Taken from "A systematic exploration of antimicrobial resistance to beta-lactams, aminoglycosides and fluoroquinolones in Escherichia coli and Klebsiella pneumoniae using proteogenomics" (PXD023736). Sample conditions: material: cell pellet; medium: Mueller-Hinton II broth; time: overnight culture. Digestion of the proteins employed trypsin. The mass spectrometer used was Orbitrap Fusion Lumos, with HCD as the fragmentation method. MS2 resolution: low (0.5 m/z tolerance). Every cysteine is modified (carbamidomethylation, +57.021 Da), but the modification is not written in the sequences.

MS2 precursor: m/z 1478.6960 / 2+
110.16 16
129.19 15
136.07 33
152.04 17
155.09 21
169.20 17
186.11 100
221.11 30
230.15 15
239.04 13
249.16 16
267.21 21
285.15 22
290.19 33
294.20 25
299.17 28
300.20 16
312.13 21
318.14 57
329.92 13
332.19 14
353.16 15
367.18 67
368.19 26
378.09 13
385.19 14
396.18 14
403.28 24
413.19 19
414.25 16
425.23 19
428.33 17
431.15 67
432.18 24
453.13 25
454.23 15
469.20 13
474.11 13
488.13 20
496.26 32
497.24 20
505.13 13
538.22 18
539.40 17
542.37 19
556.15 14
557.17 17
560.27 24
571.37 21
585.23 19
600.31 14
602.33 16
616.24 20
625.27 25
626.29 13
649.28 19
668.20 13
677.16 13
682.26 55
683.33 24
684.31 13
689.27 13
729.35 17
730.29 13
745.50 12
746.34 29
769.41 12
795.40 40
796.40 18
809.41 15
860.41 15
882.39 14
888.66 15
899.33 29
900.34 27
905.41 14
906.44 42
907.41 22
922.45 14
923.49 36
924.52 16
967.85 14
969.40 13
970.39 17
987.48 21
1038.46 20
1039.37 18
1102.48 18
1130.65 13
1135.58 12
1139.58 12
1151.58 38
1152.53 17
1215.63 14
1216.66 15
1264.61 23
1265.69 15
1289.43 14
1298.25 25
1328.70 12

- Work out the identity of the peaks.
  y2 +M[+15.9949]K	294.20
y3 +H	431.15
y4 +E	560.27
y5 +E	689.27
y6 +G	746.34
y8 +QL	987.48
y9 +D	1102.48
y10 +L	1215.63
y11 +I	1328.70
b2 +AN	186.11
b3 +L	299.17
b4 +P	396.18
b5 +G	453.13
b6 +Y	616.24
b7 +L	729.35
y3-H2O	413.19
b8-NH3	769.41
b9-H2O	882.39
a5	425.23
imm. H	110.16
imm. Y	136.07
y3 M+1	432.18

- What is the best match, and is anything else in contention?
  ANLPGYLGNCHSSGTVILDQLGEEHM[+15.9949]K
How sure: 0.99
Next best: none close

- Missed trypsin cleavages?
  There are none.